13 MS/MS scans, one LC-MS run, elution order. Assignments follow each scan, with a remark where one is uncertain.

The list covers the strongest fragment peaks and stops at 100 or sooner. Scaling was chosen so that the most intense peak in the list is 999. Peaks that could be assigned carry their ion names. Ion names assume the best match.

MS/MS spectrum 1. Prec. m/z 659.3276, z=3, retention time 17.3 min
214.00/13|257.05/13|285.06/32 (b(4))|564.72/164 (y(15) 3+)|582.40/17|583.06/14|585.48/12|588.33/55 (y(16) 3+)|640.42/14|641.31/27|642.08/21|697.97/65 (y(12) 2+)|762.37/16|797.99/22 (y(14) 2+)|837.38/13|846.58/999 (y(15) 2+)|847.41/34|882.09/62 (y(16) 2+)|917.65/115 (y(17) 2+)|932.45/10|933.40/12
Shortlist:
1) AAAAPAEPQPQPQEDAKEK (confidence 0.90)

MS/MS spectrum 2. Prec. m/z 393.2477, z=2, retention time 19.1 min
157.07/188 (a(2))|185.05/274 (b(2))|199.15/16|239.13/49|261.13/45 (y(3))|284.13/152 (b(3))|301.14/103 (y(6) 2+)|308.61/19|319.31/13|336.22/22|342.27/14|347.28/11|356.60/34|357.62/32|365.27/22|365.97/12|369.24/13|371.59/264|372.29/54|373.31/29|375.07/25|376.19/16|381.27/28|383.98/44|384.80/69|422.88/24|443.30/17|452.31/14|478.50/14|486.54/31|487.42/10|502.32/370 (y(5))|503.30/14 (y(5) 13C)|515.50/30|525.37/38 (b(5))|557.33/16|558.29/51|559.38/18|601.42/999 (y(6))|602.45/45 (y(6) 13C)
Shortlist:
1) ALVIQGGK (confidence 0.98)

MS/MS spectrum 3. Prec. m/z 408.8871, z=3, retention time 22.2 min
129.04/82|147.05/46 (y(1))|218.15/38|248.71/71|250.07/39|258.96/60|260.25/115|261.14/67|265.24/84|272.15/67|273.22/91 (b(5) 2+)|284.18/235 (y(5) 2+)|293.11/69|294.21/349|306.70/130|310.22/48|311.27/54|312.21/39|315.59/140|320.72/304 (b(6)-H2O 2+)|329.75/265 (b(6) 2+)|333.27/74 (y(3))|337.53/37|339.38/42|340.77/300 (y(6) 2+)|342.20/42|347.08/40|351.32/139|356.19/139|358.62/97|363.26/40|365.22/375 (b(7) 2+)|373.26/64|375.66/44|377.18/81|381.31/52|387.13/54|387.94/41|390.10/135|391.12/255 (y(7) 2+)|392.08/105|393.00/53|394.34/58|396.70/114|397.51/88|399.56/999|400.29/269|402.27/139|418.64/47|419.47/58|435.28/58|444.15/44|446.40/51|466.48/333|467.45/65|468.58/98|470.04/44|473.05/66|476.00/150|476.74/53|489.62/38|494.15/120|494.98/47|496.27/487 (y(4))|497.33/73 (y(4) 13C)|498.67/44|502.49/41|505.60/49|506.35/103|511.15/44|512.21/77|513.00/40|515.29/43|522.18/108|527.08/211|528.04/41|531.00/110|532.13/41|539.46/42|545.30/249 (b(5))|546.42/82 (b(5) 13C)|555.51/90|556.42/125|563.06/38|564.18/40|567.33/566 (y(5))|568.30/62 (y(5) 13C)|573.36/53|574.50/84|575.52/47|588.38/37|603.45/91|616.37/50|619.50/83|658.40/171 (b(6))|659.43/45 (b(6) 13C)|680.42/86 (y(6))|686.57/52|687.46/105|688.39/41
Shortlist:
1) TKDVTLAYEGK (confidence 0.99)

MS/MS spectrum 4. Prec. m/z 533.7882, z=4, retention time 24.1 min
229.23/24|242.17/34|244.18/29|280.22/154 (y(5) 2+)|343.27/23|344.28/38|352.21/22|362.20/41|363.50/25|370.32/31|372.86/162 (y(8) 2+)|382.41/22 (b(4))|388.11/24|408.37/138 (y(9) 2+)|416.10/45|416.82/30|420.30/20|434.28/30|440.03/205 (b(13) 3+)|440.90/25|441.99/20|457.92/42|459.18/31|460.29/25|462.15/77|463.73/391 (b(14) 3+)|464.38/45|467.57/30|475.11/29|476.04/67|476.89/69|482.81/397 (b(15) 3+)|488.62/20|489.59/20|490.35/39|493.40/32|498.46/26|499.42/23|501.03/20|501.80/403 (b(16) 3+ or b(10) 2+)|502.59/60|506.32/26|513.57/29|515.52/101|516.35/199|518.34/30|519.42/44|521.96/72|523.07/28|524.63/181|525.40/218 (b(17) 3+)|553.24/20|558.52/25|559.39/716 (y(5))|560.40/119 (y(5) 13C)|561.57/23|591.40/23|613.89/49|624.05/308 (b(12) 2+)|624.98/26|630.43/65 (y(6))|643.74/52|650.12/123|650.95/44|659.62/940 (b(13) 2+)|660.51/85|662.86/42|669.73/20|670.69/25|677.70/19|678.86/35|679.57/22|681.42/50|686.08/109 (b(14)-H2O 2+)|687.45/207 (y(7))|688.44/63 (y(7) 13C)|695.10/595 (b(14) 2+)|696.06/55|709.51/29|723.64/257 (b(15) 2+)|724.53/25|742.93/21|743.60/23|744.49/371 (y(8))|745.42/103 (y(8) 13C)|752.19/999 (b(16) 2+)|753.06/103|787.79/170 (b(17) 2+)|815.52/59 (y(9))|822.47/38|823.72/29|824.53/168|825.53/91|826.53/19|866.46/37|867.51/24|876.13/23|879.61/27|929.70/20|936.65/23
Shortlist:
1) GKPVPLKPNADEAAGGAPSVEK (confidence 0.99)

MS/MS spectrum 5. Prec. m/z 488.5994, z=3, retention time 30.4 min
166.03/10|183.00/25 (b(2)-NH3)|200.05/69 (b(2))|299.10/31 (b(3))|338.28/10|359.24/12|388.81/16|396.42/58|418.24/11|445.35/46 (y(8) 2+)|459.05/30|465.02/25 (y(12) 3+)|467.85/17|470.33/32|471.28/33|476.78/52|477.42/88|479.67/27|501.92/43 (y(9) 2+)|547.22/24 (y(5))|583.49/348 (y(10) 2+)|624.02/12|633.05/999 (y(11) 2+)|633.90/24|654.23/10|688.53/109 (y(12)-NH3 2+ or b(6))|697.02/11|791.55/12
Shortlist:
1) AQVYILTKEEGGR (confidence 0.99)

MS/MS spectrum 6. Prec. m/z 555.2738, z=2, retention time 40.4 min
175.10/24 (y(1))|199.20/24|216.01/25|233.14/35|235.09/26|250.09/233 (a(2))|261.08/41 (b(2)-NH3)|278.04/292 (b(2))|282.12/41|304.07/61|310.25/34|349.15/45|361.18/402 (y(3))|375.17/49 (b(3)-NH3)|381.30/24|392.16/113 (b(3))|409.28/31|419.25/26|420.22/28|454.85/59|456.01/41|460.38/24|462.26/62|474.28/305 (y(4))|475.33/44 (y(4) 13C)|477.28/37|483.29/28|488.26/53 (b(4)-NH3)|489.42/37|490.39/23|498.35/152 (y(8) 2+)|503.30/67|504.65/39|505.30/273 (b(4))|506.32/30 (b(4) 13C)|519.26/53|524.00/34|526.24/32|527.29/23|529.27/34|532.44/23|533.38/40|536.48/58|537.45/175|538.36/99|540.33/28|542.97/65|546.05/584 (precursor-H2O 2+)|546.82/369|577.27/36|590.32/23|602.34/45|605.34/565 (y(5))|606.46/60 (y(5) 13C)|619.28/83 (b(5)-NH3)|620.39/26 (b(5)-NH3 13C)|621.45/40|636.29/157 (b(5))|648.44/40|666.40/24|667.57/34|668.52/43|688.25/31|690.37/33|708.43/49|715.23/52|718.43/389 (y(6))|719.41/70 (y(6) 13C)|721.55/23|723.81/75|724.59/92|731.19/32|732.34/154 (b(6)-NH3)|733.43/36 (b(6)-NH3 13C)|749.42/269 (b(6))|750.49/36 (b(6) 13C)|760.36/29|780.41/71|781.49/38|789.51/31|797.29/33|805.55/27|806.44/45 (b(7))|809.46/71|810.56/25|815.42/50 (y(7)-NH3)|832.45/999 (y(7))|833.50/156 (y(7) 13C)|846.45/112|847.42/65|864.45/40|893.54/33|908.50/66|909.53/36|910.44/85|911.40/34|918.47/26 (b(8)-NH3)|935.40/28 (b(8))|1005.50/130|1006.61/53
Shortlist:
1) NYNLMIGER (confidence 0.99)

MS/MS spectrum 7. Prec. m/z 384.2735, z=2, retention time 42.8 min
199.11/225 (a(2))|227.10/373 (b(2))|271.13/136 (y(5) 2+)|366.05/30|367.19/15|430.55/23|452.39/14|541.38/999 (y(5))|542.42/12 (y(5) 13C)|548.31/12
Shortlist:
1) LLPILAK (confidence 0.60)
2) something else (confidence 0.40)

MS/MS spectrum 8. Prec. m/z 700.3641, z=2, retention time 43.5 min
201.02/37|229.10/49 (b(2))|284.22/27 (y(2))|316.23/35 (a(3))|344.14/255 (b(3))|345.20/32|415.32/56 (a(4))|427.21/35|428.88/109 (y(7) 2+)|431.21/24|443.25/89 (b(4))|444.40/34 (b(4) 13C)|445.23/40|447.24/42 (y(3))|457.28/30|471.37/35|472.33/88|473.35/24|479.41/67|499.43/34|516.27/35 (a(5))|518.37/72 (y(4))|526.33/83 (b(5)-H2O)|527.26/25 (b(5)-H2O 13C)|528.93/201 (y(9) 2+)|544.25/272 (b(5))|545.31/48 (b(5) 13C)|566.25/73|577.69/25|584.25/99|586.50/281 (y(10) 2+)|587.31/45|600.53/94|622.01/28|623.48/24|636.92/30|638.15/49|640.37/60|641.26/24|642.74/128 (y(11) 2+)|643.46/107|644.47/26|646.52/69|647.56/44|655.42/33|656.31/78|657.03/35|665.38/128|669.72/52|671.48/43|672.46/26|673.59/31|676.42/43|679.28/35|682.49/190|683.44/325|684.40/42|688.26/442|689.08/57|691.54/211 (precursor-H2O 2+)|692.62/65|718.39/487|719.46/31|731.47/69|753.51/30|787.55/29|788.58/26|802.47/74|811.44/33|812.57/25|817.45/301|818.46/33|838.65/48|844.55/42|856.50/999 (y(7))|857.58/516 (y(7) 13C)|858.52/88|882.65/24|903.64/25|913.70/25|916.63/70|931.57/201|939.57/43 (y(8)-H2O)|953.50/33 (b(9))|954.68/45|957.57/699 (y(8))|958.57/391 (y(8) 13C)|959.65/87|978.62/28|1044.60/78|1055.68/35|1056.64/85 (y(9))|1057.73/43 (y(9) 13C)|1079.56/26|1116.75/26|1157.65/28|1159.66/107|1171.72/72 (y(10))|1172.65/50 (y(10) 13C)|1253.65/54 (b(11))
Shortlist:
1) DLDVTPLQAYHK (confidence 0.99)

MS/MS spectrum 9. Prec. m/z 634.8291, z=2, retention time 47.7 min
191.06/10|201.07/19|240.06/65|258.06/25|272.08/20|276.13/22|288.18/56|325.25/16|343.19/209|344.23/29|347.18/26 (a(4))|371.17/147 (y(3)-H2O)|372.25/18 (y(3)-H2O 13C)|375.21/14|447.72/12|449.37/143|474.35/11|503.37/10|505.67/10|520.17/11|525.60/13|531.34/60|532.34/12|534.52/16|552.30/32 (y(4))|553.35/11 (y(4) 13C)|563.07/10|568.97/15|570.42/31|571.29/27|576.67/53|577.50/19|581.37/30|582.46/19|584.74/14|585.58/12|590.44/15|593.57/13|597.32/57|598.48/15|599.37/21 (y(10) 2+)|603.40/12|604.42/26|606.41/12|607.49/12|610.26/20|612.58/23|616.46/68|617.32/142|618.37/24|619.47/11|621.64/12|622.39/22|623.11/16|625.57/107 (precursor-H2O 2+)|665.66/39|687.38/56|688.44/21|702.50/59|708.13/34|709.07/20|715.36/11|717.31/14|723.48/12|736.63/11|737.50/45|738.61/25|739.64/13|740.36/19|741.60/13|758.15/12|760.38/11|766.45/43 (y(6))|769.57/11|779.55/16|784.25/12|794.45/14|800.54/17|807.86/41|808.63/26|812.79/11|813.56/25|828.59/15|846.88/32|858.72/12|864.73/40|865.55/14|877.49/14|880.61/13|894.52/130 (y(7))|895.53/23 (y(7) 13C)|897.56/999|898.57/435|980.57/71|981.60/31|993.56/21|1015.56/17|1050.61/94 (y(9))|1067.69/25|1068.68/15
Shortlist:
1) AFGVQDVYIEK (confidence 0.90)

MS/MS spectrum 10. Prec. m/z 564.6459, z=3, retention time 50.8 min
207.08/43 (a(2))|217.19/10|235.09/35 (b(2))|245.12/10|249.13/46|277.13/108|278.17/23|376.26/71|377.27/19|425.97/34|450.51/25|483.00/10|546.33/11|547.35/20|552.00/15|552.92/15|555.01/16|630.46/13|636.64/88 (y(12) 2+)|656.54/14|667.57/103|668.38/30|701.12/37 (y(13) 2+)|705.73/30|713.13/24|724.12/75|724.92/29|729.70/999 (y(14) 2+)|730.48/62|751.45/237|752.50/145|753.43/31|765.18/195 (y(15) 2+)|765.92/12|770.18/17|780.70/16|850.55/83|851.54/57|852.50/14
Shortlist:
1) YAGEMGLVIKPMAIAK (confidence 0.90)

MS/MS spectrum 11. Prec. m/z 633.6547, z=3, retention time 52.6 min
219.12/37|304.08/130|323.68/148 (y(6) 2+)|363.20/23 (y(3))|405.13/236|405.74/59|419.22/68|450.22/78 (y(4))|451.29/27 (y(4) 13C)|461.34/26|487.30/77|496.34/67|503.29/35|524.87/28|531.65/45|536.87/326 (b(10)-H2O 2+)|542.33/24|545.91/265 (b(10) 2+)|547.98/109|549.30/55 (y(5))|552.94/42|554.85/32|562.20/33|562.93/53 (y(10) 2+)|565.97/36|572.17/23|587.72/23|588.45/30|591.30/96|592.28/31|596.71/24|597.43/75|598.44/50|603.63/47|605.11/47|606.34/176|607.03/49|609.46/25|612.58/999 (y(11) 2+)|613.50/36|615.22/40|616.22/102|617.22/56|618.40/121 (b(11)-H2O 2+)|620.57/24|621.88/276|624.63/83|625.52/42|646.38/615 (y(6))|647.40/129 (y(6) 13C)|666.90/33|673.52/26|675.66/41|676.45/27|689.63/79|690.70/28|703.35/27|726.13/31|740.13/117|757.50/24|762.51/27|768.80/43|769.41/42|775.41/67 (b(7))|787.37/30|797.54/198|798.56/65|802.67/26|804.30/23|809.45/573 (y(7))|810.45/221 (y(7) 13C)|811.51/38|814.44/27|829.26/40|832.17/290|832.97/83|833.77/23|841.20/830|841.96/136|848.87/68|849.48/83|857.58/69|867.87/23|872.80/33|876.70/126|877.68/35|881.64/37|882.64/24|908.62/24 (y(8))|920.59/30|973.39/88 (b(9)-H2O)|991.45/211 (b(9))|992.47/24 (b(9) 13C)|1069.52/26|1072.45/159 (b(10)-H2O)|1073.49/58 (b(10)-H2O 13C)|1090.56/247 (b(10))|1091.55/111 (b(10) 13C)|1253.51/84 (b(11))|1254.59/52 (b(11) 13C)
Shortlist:
1) ALYEQAVDTVYPVSSTR (confidence 0.99)

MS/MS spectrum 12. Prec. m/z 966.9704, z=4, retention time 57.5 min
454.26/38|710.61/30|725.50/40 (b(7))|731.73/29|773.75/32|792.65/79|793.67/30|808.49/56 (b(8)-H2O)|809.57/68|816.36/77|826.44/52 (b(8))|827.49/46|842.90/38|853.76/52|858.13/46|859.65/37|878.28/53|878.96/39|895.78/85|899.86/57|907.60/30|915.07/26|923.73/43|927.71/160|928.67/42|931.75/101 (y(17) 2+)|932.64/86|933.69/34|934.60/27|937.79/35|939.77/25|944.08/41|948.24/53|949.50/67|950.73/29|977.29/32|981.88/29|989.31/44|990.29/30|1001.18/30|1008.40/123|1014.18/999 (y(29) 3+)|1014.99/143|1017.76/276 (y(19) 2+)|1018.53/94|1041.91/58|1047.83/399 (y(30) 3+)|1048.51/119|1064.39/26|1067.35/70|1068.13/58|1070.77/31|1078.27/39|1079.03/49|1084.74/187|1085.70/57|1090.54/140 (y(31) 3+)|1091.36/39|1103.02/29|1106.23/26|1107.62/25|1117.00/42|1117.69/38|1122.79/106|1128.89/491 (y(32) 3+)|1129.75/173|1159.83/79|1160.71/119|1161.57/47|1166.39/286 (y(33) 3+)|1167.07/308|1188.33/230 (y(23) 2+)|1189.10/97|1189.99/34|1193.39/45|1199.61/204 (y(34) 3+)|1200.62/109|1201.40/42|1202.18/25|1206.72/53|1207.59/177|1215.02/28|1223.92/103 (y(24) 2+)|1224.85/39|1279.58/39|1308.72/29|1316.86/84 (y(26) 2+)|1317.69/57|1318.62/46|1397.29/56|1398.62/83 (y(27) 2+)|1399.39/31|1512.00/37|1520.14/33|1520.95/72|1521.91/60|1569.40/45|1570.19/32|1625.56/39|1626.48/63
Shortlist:
1) VGIVLDQTPFYGEAGGQVGDTGEIRNEGVHGYVSDTK (confidence 0.98)

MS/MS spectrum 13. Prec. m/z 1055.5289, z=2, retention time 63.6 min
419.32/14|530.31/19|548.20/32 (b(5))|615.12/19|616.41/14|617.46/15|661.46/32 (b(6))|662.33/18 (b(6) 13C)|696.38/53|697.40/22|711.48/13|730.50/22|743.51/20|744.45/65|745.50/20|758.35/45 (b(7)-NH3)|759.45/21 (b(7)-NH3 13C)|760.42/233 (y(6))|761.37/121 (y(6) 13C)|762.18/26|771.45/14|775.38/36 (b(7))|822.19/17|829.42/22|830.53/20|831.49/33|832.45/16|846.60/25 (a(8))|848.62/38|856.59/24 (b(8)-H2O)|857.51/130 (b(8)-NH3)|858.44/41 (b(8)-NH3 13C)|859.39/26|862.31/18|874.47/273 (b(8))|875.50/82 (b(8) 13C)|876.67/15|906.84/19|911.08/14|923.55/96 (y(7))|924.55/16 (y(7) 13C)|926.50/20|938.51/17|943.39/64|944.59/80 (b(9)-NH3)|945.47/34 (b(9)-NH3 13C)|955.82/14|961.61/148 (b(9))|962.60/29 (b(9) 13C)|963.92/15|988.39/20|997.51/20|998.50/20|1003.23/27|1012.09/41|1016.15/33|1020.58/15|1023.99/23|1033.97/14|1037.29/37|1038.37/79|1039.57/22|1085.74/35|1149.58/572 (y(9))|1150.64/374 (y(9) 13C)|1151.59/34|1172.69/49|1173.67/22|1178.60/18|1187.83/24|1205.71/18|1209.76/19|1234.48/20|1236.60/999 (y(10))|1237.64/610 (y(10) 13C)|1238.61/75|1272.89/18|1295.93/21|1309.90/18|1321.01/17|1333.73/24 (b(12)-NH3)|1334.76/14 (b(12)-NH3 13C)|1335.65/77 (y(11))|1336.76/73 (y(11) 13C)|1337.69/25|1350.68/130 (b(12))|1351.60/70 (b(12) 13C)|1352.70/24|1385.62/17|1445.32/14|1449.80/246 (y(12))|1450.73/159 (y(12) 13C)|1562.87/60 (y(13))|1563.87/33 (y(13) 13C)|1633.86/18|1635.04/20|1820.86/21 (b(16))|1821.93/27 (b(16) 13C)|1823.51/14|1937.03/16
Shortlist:
1) YALEAINVSPEYPM(+15.99)LIDR (confidence 0.99)

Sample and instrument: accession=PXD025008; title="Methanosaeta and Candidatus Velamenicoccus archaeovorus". Differential ultracentrifugation (10 000 S and 100 S), protein extraction, SDS-PAGE with 10 slices per lane, in-gel trypsin digestion, C18 ZipTip cleanup, Easy-nLC II nano-HPLC with LTQ Orbitrap Velos MS/MS. Recorded for this sample: run type: fraction series; organism: Methanosaeta and Candidatus Velamenicoccus archaeovorus (enrichment culture); material: cells; medium: methanogenic medium with limonene as carbon source; extract: 10 000 S pellet (10kS cells); fraction: gel slice 02. Proteolysis was carried out with trypsin. Run on LTQ Orbitrap Velos, fragmented with CID. Fragment m/z values are accurate only to about 0.5.